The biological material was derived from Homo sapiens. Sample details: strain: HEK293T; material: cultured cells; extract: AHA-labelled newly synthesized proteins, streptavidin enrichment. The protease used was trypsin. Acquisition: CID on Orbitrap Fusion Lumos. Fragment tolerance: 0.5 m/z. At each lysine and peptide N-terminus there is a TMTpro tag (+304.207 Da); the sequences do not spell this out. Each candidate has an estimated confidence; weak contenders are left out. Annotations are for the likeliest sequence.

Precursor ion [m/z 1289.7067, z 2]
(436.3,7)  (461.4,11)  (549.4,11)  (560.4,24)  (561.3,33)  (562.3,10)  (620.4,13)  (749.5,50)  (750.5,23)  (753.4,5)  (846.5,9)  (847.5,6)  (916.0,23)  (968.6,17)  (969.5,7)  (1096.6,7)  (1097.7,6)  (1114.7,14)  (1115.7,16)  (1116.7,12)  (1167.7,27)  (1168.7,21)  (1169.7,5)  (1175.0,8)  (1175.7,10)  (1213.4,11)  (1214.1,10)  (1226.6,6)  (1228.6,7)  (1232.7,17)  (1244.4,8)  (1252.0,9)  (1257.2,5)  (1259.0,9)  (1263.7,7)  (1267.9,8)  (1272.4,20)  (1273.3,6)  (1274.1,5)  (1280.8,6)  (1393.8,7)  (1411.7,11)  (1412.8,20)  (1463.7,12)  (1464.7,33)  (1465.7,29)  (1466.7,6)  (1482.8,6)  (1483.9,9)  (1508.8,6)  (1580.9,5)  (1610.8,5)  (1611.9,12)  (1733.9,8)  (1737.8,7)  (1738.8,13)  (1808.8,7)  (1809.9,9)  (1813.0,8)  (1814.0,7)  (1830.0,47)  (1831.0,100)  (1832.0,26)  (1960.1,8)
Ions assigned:
436.3 → b1
549.4 → b2
620.4 → b3
749.5 → b4
750.5 → b4 M+1
753.4 → y5
846.5 → b5
847.5 → b5 M+1
968.6 → y7
969.5 → y7 M+1
1096.6 → y8
1097.7 → y8 M+1
1167.7 → y9 or b8-H2O
1263.7 → y10-NH3
1411.7 → b10
1464.7 → b11-H2O
1465.7 → b11-H2O M+1
1482.8 → b11
1610.8 → b12
1813.0 → y15-NH3
1814.0 → y15-NH3 M+1
1830.0 → y15
Rank 1: MLAEPPQNLIAQSQSGTGK
Estimated confidence: 99%
PTMs: only the fixed ones | Chemical formula: C99[13C]14H190N26[15N]4O35S | Monoisotopic mass: 2577.4082 Da | Cleavages seen: 9 of 18 | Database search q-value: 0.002 | Observed mass: 2577.399 Da | Specificity: one end was not made by the enzyme